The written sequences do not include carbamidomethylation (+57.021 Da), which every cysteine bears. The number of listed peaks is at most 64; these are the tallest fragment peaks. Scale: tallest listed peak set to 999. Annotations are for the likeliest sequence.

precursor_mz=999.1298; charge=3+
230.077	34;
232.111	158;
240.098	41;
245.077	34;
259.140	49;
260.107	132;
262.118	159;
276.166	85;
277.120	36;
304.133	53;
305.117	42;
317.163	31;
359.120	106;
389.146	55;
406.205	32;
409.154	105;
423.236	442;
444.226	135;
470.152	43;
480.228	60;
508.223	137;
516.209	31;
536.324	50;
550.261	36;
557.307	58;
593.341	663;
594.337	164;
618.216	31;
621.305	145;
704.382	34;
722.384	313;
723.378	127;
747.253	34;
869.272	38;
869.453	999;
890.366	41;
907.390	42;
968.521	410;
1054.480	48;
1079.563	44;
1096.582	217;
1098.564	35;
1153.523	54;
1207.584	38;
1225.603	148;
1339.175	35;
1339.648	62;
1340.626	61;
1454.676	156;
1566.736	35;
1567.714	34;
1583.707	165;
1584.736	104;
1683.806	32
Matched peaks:
  230.077 int NN[Deamidated]
  232.111 int VC-CO
  245.077 int DE
  259.140 y2-NH3
  260.107 int VC
  262.118 b3
  276.166 y2
  277.120 int FE
  304.133 int GM[Oxidation]V
  359.120 int END
  406.205 y3-NH3
  409.154 b4
  423.236 y3
  444.226 b5-CH4SO
  480.228 a5
  508.223 b5
  536.324 y4
  557.307 b6-CH4SO
  593.341 y5
  621.305 b6
  704.382 y6-H2O
  722.384 y6
  869.453 y7
  890.366 b9-NH3
  907.390 b9
  968.521 y8
  1054.480 b10
  1079.563 y9-NH3
  1096.582 y9
  1153.523 b11
  1225.603 y10
  1340.626 y11
  1454.676 y12
  1566.736 y13-NH3
  1583.707 y13
Match: GFGM[Oxidation]VINN[Deamidated]GFVCVENDEQVFEGIFTR
Match confidence: likely
Alternative assignments: GFGM[Oxidation]VIN[Deamidated]NGFVCVENDEQVFEGIFTR (long shot)
Positional isomers that this scan does not fully resolve.
Source protein: Cyclic di-AMP receptor B (darB, O31698) | Protein positions: 106-131 | Organism: Bacillus subtilis | Neutral mass: 2994.368 Da

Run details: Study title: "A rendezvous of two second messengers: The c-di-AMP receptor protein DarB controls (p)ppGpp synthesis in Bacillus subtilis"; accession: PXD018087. Species sampled: Bacillus subtilis subsp. subtilis str. 168. Conditions of this sample: strain: 168; material: affinity pull-down eluate; extract: SDS-PAGE gel band, in-gel trypsin digest. Proteins were cut into peptides with trypsin. Fragmentation mode: HCD.